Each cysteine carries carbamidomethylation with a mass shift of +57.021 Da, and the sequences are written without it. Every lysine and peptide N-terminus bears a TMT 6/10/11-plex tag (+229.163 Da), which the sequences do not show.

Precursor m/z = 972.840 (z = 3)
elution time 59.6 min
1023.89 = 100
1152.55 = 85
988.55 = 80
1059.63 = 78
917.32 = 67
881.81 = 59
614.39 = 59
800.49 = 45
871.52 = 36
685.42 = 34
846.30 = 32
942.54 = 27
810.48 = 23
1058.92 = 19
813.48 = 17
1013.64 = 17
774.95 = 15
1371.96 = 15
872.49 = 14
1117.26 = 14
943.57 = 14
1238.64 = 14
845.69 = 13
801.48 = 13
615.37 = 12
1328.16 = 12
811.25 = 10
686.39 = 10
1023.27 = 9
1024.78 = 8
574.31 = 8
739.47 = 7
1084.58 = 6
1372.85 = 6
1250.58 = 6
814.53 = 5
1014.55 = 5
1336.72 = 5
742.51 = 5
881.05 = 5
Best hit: TDGAPAAPAADAPAAAAAAAAAAADAPVTAAR
Probability correct: 90%
Chemical formula: C121[13C]4H203N36[15N]O43 | Protein match: L-type lectin-like domain-containing protein (PECAL_2P19680, A0A8J2WUK2) | Position in protein: 252-283 | Protein's organism: Pelagomonas calceolata
Peak annotations: 574.31 (b(4)); 614.39 (y(6)); 615.37 (y(6) M+1); 685.42 (y(7)); 686.39 (y(7) M+1); 739.47 (b(15)^2); 742.51 (b(6)); 774.95 (b(16)^2); 800.49 (y(8)); 801.48 (y(8) M+1); 810.48 (b(17)^2); 813.48 (b(7)); 814.53 (b(7) M+1); 846.30 (b(18)^2); 871.52 (y(9)); 872.49 (y(9) M+1); 881.81 (b(19)^2); 917.32 (b(20)^2); 942.54 (y(10)); 943.57 (y(10) M+1); 1013.64 (y(11)); 1023.89 (b(23)^2); 1058.92 (b(24)^2); 1084.58 (y(12)); 1152.55 (b(26)^2); 1238.64 (b(12)); 1250.58 (b(28)^2); 1371.96 (b(31)^2)

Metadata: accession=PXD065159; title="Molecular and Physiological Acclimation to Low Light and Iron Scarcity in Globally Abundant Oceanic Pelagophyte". Taxonomy: Pelagomonas calceolata. Cell pellets lysed, proteins reduced, alkylated, trypsin digested, C18 desalted, TMT10plex labelled with pooled reference channels, five sets fractionated by high-pH C18 and analysed on an LTQ Orbitrap Velos. Conditions of this sample: strain: CCMP1756; material: cells; medium: Aquil synthetic seawater; mixed conditions: iron replete, deplete and resupply at high and low light, day and night, plus pooled reference; fraction: 4. The digestion used trypsin. Which instrument and fragmentation? LTQ Orbitrap Velos and CID. The fragment scans are low resolution (about ±0.5 m/z).